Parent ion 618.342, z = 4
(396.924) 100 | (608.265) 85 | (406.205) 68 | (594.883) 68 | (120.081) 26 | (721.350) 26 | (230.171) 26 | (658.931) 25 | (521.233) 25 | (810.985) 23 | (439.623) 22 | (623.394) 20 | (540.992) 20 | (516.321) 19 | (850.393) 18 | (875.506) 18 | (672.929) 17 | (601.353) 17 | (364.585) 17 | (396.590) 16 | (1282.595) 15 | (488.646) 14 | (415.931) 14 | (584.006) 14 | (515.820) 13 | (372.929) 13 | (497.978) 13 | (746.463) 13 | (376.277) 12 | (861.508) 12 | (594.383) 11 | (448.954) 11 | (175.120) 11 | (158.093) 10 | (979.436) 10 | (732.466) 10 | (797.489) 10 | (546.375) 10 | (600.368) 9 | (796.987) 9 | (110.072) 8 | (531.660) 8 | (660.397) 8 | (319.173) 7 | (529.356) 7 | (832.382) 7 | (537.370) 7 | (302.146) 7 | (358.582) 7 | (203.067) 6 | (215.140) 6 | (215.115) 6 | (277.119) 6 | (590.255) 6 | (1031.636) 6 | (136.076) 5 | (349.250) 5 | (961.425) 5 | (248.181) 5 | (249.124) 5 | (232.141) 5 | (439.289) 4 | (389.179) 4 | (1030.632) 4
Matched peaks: 175.12 y1 +R, 232.14 y2 +G, 319.17 y3 +S, 406.21 y4 +S, 521.23 y5 +N(deam), 608.27 y6 +S, 721.35 y7 +I, 850.39 y8 +E, 979.44 y9 +E, 1282.60 y12 +GVF, 537.37 b3^2 +(tmt)-K(tmt)K(tmt)E, 358.58 b3^3, 594.88 b4^2 +N(deam), 396.92 b4^3, 623.39 b5^2 +G, 415.93 b5^3, 672.93 b6^2 +V, 448.95 b6^3, 746.46 b7^2 +F, 497.98 b7^3, 810.99 b8^2 +E, 540.99 b8^3, 875.51 b9^2 +E, 584.01 b9^3, 158.09 y1-NH3, 215.12 y2-NH3, 302.15 y3-NH3, 389.18 y4-NH3, 590.26 y6-H2O, 832.38 y8-H2O, 961.43 y9-H2O, 203.07 internal SN(deam), 249.12 internal FE-CO, 277.12 internal FE, 120.08 imm. F, 230.17 cleaved tag
Peptide: (tmt)-K(tmt)K(tmt)EN(deam)GVFEEISN(deam)SSGR
Confidence: 0.99
Also possible: none
Modifications: a TMT 6/10/11-plex tag on the N-terminus, a TMT 6/10/11-plex tag on K1, a TMT 6/10/11-plex tag on K2, deamidation on N4 and deamidation on N12
Formula: C98[13C]12H179N24[15N]3O36
Monoisotopic mass: 2469.3320 Da
Intensity explained: 70%
Cleavages seen: 13 of 15
Precursor neutral mass: 2469.339 Da
Order not shown by the fragments: K1-E3

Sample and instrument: Source organism: Mus musculus. Experimental condition: strain: C57BL/6J; material: pancreatic islets.